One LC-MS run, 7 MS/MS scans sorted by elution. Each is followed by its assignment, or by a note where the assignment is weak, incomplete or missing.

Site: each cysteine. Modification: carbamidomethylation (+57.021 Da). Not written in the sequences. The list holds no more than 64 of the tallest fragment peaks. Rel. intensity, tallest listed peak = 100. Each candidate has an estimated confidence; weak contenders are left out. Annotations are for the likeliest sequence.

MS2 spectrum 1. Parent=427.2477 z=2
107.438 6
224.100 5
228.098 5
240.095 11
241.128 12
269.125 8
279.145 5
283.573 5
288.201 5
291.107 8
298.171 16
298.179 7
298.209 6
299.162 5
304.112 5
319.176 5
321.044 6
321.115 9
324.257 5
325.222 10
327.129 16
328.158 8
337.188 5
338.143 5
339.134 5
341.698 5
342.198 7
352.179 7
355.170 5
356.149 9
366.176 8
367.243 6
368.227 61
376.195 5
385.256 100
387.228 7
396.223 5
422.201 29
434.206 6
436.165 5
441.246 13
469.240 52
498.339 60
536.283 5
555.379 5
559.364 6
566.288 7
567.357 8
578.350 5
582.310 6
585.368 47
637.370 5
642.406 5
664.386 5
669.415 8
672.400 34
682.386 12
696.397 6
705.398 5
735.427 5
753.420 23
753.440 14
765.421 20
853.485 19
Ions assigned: nothing assigned
Sequences that fit: no peptide assigned

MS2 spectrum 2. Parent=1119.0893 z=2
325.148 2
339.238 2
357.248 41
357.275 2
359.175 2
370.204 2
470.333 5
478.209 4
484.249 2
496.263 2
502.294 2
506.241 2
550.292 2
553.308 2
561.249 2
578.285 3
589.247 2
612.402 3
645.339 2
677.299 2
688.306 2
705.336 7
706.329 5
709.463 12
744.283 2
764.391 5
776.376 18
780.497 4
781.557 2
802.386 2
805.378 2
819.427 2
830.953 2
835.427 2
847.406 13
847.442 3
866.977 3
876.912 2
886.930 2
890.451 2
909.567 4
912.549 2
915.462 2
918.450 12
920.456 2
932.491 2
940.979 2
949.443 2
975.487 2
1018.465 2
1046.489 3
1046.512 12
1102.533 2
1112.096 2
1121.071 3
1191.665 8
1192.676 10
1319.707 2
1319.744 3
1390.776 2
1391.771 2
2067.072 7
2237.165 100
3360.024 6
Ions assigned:
- 2237.17: prec
- 357.25: y3
- 776.38: b8
- 847.41: b9
- 709.46: y7
- 918.45: b10
- 1046.51: b11
- 1192.68: y12+i
- 1191.67: y12
- 2067.07: y21
- 705.34: b7
- 470.33: y4
- 780.50: y8
- 612.40: y6
- 1319.74: y13
- 1391.77: y14+i
- 890.45: a10
- 506.24: b5
- 339.24: y3-18
- 1390.78: y14
- 688.31: b7-17
- 830.95: y17^2
Sequences that fit:
- VAFGMAQAAAQAPDQAPAAIPLK (0.99)
PTMs: none | Calculated monoisotopic mass: 2236.1674 Da | Precursor error: -1.5 ppm | Intensity explained: 74% | Backbone bonds with an ion: 13 of 22 | Order not shown by the fragments: V1-A2, F3-M5, A12-Q15, P21-K23

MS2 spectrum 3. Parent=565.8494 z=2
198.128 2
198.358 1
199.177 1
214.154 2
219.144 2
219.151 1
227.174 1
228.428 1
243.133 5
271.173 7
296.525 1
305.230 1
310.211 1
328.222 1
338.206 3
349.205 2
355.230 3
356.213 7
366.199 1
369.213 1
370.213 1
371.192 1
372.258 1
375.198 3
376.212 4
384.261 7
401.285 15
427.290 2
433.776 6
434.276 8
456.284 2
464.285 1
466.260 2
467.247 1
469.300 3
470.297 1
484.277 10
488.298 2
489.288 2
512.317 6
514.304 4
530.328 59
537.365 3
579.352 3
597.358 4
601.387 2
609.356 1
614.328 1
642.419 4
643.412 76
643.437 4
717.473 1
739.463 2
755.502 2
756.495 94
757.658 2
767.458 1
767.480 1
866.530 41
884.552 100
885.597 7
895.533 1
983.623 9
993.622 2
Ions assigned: nothing assigned
Sequences that fit: unknown

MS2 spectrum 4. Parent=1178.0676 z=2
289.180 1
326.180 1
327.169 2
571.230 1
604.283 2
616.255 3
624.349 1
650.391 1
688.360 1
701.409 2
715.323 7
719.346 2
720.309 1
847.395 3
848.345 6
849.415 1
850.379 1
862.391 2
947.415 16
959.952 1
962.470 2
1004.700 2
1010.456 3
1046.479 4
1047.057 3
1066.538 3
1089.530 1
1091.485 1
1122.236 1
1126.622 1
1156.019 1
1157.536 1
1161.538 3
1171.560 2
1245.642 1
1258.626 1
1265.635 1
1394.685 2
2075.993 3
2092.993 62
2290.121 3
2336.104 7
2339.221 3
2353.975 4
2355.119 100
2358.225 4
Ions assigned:
- 2355.12: prec
- 2092.99: y18
- 947.42: y8
- 848.35: y7
- 1046.48: y9
- 1010.46: b8
- 2075.99: y18-17
- 847.40: b7
- 604.28: y5
- 1258.63: y11
Sequences that fit:
- YVPLDQMYSLVVVEDNSNNR (0.90)
PTMs: none | Calculated monoisotopic mass: 2354.1213 Da | Precursor error: -0.3 ppm | Intensity explained: 73% | Backbone bonds with an ion: 8 of 19 | Order not shown by the fragments: Y1-V2, P3-M7, L10-V11, E14-D15, N16-R20

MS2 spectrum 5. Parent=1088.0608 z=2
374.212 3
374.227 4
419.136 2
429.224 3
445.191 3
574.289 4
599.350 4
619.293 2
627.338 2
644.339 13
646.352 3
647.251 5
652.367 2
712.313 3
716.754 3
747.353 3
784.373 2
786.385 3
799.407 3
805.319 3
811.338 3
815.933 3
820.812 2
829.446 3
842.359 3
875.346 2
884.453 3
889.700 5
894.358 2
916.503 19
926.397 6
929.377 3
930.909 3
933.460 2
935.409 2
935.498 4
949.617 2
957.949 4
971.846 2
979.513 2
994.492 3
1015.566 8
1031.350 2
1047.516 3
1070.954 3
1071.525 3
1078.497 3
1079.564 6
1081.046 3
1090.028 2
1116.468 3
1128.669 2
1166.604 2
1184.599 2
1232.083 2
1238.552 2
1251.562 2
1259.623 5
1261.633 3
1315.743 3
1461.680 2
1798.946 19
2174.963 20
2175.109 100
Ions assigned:
- 2175.11: prec
- 916.50: y8
- 1798.95: y16
- 644.34: b7
- 1015.57: y9
- 1079.56: prec-17^2
- 1259.62: b12
- 935.50: y17^2
- 815.93: y14^2
- 374.21: y3
- 1128.67: y10
Sequences that fit:
- FASAPAVGCWLVPFQAVAQR (0.90)
PTMs: only the fixed ones | Calculated monoisotopic mass: 2174.1095 Da | Precursor error: -1.1 ppm | Intensity explained: 52% | Backbone bonds with an ion: 8 of 19 | Order not shown by the fragments: F1-S3, P5-A6, G8-W10, P13-V17, A18-R20

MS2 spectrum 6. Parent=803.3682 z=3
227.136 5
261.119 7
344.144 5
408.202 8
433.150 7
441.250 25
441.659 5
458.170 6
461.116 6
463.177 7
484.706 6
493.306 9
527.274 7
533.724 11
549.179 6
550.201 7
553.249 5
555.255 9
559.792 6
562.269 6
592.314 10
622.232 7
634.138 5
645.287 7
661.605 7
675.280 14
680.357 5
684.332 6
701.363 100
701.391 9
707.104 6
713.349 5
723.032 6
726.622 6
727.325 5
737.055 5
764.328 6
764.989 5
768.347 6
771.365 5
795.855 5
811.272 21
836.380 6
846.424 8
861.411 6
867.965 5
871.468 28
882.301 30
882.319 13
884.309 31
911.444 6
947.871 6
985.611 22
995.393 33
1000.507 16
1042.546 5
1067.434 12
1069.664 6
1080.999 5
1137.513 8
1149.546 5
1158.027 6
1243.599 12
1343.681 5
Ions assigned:
- 701.36: y5
- 995.39: b9
- 871.47: y7
- 441.25: y3
- 811.27: b7
- 1000.51: y8
- 882.32: b8
- 1243.60: y10
- 555.26: int PYFF
- 463.18: int EFDA
- 549.18: b5
- 684.33: y5-17
Sequences that fit:
- CAGMEFDAIAVNEEGIPYFFK (0.90)
PTMs: only the fixed ones | Calculated monoisotopic mass: 2407.0865 Da | Precursor error: -1.5 ppm | Intensity explained: 41% | Backbone bonds with an ion: 9 of 20 | Order not shown by the fragments: C1-E5, F6-D7, A10-V11, N12-E13, G15-I16, P17-Y18, F19-K21

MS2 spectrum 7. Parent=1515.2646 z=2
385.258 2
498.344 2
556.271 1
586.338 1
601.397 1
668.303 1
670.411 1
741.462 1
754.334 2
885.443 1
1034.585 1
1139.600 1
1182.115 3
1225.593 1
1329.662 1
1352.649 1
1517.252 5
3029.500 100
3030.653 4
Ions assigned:
- 3029.50: prec
- 1182.12: y23^2
- 754.33: b6
- 385.26: y3
- 498.34: y4
- 741.46: y7
- 1352.65: b12
Sequences that fit:
- FDIYQSPLM(ox)IGAAASAYMINDAATILPR (0.50)
- FDIYQSPLMIGAAASAYM(ox)INDAATILPR (0.10)
- none of these (0.40)
Localization is not certain.

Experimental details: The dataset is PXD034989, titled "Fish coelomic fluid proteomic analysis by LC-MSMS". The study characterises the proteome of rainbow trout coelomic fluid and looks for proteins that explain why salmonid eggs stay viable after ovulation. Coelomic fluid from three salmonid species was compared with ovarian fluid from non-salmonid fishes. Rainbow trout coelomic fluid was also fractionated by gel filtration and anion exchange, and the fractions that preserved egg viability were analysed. Proteolysis was carried out with trypsin. Recorded on timsTOF Pro.